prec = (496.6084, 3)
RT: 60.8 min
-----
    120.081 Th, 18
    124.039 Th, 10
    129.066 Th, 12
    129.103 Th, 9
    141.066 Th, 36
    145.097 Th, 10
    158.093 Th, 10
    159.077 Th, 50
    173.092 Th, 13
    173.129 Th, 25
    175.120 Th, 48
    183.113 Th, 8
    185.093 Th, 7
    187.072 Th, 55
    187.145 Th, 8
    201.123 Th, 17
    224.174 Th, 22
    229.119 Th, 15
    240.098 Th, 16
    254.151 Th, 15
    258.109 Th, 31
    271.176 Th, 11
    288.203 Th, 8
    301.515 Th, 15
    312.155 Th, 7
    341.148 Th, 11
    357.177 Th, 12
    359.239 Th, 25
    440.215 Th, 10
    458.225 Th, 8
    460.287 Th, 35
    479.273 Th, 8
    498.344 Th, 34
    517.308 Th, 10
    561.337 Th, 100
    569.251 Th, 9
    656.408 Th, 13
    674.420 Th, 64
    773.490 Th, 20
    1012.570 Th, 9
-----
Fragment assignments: [(145.097, "int AT-CO"), (158.093, "y1-NH3"), (159.077, "a2"), (173.092, "int AT"), (173.129, "int TV-CO"), (175.120, "y1"), (183.113, "int TV-H2O"), (187.072, "b2"), (201.123, "int TV"), (229.119, "int VE"), (240.098, "b3-H2O"), (258.109, "b3"), (271.176, "y2-NH3"), (288.203, "y2"), (341.148, "b4-H2O"), (357.177, "int VEQ"), (359.239, "y3"), (440.215, "b5-H2O"), (458.225, "b5"), (460.287, "y4"), (561.337, "y5"), (656.408, "y6-H2O"), (674.420, "y6"), (773.490, "y7")]
Rank 1: GEATVEQVLTTALR
Match confidence: 0.99
Mods: none | Molecular formula: C63H110N18O23 | Calculated mass: 1486.7991 Da | Precursor error: +2.9 ppm | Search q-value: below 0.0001

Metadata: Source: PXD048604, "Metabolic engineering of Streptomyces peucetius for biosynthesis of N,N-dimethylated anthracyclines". The sample derives from Streptomyces peucetius subsp. caesius. Proteolytic enzyme: trypsin. Instrument = Q Exactive HF; fragmentation = HCD.